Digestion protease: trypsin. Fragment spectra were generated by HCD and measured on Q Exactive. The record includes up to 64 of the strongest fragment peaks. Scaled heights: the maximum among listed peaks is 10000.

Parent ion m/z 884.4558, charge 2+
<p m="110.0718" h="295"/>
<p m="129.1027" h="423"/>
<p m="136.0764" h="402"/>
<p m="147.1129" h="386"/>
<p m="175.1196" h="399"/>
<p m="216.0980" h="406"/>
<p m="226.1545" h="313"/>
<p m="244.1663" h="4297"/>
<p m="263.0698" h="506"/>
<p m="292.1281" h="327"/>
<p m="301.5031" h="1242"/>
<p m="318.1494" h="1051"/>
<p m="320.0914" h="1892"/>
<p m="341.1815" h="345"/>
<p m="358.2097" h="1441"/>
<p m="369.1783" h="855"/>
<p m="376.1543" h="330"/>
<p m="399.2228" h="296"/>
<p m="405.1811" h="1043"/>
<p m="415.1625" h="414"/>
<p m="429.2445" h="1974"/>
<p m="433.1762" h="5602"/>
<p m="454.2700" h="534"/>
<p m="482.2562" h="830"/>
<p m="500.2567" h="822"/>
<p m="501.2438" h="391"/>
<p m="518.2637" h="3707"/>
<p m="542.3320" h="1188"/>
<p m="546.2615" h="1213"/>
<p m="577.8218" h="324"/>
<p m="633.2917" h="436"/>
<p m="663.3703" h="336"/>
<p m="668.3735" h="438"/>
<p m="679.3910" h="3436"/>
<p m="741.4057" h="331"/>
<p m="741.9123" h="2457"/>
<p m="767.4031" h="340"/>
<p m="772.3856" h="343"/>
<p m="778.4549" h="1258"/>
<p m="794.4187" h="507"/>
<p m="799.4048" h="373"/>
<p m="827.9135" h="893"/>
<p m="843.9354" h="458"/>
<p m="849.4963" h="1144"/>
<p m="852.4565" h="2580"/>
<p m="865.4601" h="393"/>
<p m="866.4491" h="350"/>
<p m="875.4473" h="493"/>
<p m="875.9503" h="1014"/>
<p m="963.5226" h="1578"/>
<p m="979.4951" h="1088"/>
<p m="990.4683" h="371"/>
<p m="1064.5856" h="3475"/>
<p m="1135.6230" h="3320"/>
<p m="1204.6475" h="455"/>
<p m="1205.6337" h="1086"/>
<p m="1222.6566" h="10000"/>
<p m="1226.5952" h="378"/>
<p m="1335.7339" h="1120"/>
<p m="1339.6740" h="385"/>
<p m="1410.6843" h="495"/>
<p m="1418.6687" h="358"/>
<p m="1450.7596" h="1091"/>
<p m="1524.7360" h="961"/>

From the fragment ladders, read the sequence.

The precursor ion (m/z 884.4558, charge 2+) has a neutral mass of 1766.897 Da.

Reading the y ions from the C-terminus, with water plus a proton (19.018) as the start:
y1 147.1129: +128.0951 = K
y2 244.1663: +97.0534 = P
y3 358.2097: +114.0434 = N
y4 429.2445: +71.0348 = A
y5 542.3320: +113.0875 = L/I
y6 679.3910: +137.0590 = H
y7 778.4549: +99.0639 = V
y8 849.4963: +71.0414 = A
y10 1064.5856: +215.0893 = a gap that fits N + T, or Q + S (order open)
y11 1135.6230: +71.0374 = A
y12 1222.6566: +87.0336 = S
y13 1335.7339: +113.0773 = L/I
y14 1450.7596: +115.0257 = D
Remaining mass between the last y ion and MH+: 317.14 = a gap of unknown composition

b ladder, starting at 1.007 for a proton, read from the N-terminus:
b? 318.1494: +317.1421 = a gap of unknown composition
b? 433.1762: +115.0268 = D
b? 546.2615: +113.0853 = L/I
b? 633.2917: +87.0302 = S
b? 990.4683: +357.1766 = a gap of unknown composition
b? 1226.5952: +236.1269 = a gap that fits H + V (order open)
b? 1339.6740: +113.0788 = L/I
b? 1524.7360: +185.0620 = a gap that fits A + N, or G + Q (order open)
Spacing between the final b ion and MH+ minus water: 225.16 = a gap that fits K + P (order open)

These singly charged ions give only part of the sequence: [gap 317.1421]DLSA[gap 215.0893]AVHLANPK. L is written for L/I.

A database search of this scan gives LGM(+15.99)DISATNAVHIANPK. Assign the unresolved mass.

317.1421 = LGM(+15.99) (calculated 317.141)
215.0893 = TN (calculated 215.091)
Calculated mass 1766.899 Da; observed 1766.897 Da.

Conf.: 99%
Annotated peaks: [(110.07, "H immonium"), (129.10, "y(1)-H2O+"), (147.11, "y(1)+"), (216.10, "int(TN)"), (226.15, "y(2)-H2O+"), (244.17, "y(2)+"), (263.07, "int(M(+15.99)D)"), (318.15, "b(3)+"), (320.09, "int(GM(+15.99)D)"), (341.18, "y(3)-NH3+"), (358.21, "y(3)+"), (369.18, "b(4)-CH4SO+"), (376.15, "int(M(+15.99)DI)"), (405.18, "a(4)+"), (415.16, "b(4)-H2O+"), (429.24, "y(4)+"), (433.18, "b(4)+"), (518.26, "a(5)+"), (542.33, "y(5)+"), (546.26, "b(5)+"), (633.29, "b(6)+"), (668.37, "y(13)++"), (679.39, "y(6)+"), (767.40, "y(15)-CH4SO++"), (778.45, "y(7)+"), (799.40, "y(15)++"), (827.91, "y(16)++"), (849.50, "y(8)+"), (852.46, "precursor-CH4SO++"), (875.45, "precursor-H2O++"), (875.95, "precursor-NH3++"), (990.47, "b(10)+"), (1064.59, "y(10)+"), (1135.62, "y(11)+"), (1204.65, "y(12)-H2O+"), (1205.63, "y(12)-NH3+"), (1222.66, "y(12)+"), (1226.60, "b(12)+"), (1335.73, "y(13)+"), (1339.67, "b(13)+"), (1450.76, "y(14)+"), (1524.74, "b(15)+")]